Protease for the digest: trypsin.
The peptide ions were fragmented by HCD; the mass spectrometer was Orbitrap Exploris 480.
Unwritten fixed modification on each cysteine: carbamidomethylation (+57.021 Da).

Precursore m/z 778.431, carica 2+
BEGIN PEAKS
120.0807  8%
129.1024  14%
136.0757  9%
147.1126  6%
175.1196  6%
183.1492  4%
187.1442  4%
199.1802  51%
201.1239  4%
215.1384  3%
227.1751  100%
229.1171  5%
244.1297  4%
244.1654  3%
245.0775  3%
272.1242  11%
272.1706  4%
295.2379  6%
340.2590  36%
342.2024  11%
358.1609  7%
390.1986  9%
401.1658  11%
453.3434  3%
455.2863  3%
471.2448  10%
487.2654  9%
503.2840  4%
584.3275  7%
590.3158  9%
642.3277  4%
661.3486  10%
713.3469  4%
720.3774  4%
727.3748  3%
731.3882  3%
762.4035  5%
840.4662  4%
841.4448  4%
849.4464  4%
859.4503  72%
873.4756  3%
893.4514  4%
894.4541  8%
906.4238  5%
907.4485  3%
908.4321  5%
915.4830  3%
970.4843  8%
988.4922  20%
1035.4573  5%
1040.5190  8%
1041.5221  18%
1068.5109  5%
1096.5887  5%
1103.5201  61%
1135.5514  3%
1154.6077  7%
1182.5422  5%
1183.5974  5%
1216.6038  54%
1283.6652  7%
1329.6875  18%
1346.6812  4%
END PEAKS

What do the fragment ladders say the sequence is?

The neutral mass is 1554.847 Da for the 2+ precursor at m/z 778.431.

The y ladder begins at 19.018 (water plus a proton) and is read from the C-terminus:
y1 147.1126: +128.0948 = K
y3 390.1986: +243.0860 = possibly D + Q, or E + N, or G + W
y4 503.2840: +113.0854 = L/I
y5 590.3158: +87.0318 = S
y6 661.3486: +71.0328 = A
y7 762.4035: +101.0549 = T
y8 859.4503: +97.0468 = P
y9 988.4922: +129.0419 = E
y10 1103.5201: +115.0279 = D
y11 1216.6038: +113.0837 = L/I
y12 1329.6875: +113.0837 = L/I
Beyond the last y ion, up to the whole peptide (MH+): 226.17 = a gap consistent with L/I + L/I

The b ions, taken from the N-terminus, build up from a proton (1.007):
b2 227.1751: +226.1678 = a gap consistent with L/I + L/I
b3 340.2590: +113.0839 = L/I
b4 453.3434: +113.0844 = L/I

The steps fix <226.1678>LLDEPTASL<243.0860>K, where a mass stands for residues that they leave open. Any L could be I.

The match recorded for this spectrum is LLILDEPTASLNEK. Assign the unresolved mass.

226.1678 = LL (calculated 226.168)
243.0860 = NE (calculated 243.086)
Its calculated mass is 1554.850 Da, and the precursor gives 1554.847.

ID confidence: firm, 99%
Identified fragments: 147.1126 y1 | 390.1986 y3 | 503.2840 y4 | 590.3158 y5 | 661.3486 y6 | 762.4035 y7 | 859.4503 y8 | 988.4922 y9 | 1103.5201 y10 | 1216.6038 y11 | 1329.6875 y12 | 227.1751 b2 | 340.2590 b3 | 453.3434 b4 | 129.1024 y1-H2O | 841.4448 y8-H2O | 970.4843 y9-H2O | 199.1802 a2 | 201.1239 int SL | 229.1171 int LD | 245.0775 int DE | 342.2024 int ILD | 358.1609 int LDE | 455.2863 int LILD | 471.2448 int ILDE
Likely also present: DGVEIFYKDWGPK, 2+, precursor 777.39. Ions: 244.1654 y2 | 272.1242 b3 | 401.1658 b4 | 487.2654 y4 | 893.4514 y7 | 1040.5190 y8